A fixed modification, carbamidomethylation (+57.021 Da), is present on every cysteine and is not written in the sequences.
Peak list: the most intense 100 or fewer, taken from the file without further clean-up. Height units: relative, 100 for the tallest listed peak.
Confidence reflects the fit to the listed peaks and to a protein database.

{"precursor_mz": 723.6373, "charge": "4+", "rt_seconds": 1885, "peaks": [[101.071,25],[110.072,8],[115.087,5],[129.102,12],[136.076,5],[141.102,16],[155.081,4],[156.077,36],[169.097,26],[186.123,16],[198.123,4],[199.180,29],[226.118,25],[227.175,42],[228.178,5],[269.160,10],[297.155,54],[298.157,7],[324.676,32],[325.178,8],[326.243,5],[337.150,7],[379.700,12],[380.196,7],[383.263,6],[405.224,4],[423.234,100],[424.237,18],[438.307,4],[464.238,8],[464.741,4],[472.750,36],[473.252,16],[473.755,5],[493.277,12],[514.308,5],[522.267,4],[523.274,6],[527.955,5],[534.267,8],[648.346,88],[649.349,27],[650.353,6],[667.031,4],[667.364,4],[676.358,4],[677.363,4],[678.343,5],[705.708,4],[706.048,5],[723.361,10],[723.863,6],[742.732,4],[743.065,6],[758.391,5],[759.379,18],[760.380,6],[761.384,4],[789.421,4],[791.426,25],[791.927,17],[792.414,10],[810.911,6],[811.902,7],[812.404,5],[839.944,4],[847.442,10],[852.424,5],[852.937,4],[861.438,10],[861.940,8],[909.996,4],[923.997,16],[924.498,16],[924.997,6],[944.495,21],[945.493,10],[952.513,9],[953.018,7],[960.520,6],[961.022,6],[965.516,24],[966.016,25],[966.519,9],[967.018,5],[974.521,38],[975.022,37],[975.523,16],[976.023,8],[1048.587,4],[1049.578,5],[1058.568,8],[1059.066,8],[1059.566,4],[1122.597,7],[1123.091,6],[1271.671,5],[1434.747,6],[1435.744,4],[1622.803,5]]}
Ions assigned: 423.234 [y4] | 648.346 [y6] | 297.155 [PAQ internal] | 227.175 [b2] | 974.521 [b20++] | 975.022 [b20++ M+1] | 156.077 [y1] | 472.750 [y9++] | 324.676 [y6++] | 199.180 [a2] | 649.349 [y6 M+1] | 169.097 [PA internal] | 226.118 [QP internal] | 966.016 [b20-H2O++ M+1] | 791.426 [b16++] | 101.071 [Imm-Q] | 965.516 [b20-H2O++] | 944.495 [y9] | 759.379 [y7-NH3] | 424.237 [y4 M+1] | 791.927 [b16++ M+1] | 473.252 [y9++ M+1] | 924.498 [b19++ M+1] | 975.523 [b20++ M+2] | 141.102 [PA-CO internal] | 923.997 [b19++] | 493.277 [PQPGL internal] | 945.493 [y9 M+1] | 847.442 [y8] | 269.160 [y2] | 966.519 [b20-H2O++ M+2] | 325.178 [y6++ M+1] | 1058.568 [b22++] | 110.072 [Imm-H] | 976.023 [b20++ M+3] | 1059.066 [b22++ M+1] | 534.267 [y5-NH3] | 464.238 [y9-NH3++] | 380.196 [y7-NH3++] | 1122.597 [b23++] | 298.157 [PAQ internal M+1] | 924.997 [b19++ M+2] | 1123.091 [b23++ M+1] | 650.353 [y6 M+2] | 523.274 [y10++] | 760.380 [y7-NH3 M+1] | 383.263 [b4] | 228.178 [b2 M+1] | 514.308 [b5] | 706.048 [b22+++] | 326.243 [b3] | 967.018 [b20-H2O++ M+3] | 527.955 [b16+++] | 136.076 [Imm-Y] | 473.755 [y9++ M+2] | 405.224 [y4-H2O] | 522.267 [PAQPQ internal] | 198.123 [QP-CO internal] | 677.363 [b6] | 1048.587 [b9] | 464.741 [y9-NH3++ M+1] | 1059.566 [b22++ M+2] | 839.944 [b17++] | 155.081 [GP internal] | 761.384 [y7-NH3 M+2]
Call: ILVGMYDKKPAGPGPGPPATPAQPQPGLH
ID confidence: 0.99
Other possibilities: -
Mods: none | Chemical formula: C132H207N35O36S | Error: +1.3 ppm | Explained intensity: 83% | Bond coverage: 16 of 28 | Protein: Breast cancer anti-estrogen resistance protein 1 (BCAR1, P56945) | Residues: 62-90 | Precursor neutral mass: 2890.520 Da | Residues the ladder does not order: D7-K9, P10-G16, P18-A19, P24-Q25, P26-G27

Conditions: Sample species: Homo sapiens. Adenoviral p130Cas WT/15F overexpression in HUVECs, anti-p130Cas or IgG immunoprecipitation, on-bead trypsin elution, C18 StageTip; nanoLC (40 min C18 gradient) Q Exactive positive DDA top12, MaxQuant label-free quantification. Which fragmentation method? HCD.